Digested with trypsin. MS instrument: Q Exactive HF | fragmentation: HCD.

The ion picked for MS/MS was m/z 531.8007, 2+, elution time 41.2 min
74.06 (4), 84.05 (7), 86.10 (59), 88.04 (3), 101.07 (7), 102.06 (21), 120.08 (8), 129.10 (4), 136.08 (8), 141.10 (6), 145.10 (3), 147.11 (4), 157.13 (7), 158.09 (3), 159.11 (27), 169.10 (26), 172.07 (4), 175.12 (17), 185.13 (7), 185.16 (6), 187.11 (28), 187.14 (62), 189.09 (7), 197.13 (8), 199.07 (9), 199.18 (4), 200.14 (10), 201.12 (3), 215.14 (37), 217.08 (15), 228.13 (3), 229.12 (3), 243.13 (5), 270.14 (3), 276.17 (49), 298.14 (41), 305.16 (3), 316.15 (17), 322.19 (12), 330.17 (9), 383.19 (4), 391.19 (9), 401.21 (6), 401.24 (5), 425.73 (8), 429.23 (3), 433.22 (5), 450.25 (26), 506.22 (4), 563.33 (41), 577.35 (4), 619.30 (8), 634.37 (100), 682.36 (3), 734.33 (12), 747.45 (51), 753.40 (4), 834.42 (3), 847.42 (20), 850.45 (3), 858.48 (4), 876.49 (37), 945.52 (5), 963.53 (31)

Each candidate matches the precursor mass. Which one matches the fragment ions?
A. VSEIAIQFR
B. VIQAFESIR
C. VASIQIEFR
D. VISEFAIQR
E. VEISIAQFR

A, sequence VSEIAIQFR. Ion types: b and y; matched: 11 for A, 4 for B, 3 for C, 6 for D and 7 for E.

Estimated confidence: very strong, 99%
Fragment ions: 84.05 -> immonium E-H2O; 86.10 -> immonium L/I; 101.07 -> immonium Q; 102.06 -> immonium E; 120.08 -> immonium F; 157.13 -> int. IA-CO; 158.09 -> y1-NH3; 159.11 -> a2; 169.10 -> b2-H2O; 175.12 -> y1; 185.13 -> int. IA; 187.11 -> b2; 189.09 -> int. SE-CO; 199.07 -> int. SE-H2O; 215.14 -> int. EI-CO; 217.08 -> int. SE; 243.13 -> int. EI; 298.14 -> b3-H2O; 305.16 -> y2-NH3; 316.15 -> b3; 322.19 -> y2; 330.17 -> int. SEI; 401.21 -> int. SEIA; 401.24 -> a4; 429.23 -> b4; 433.22 -> y3-NH3; 450.25 -> y3; 563.33 -> y4; 634.37 -> y5; 747.45 -> y6; 858.48 -> y7-H2O; 876.49 -> y7; 945.52 -> y8-H2O; 963.53 -> y8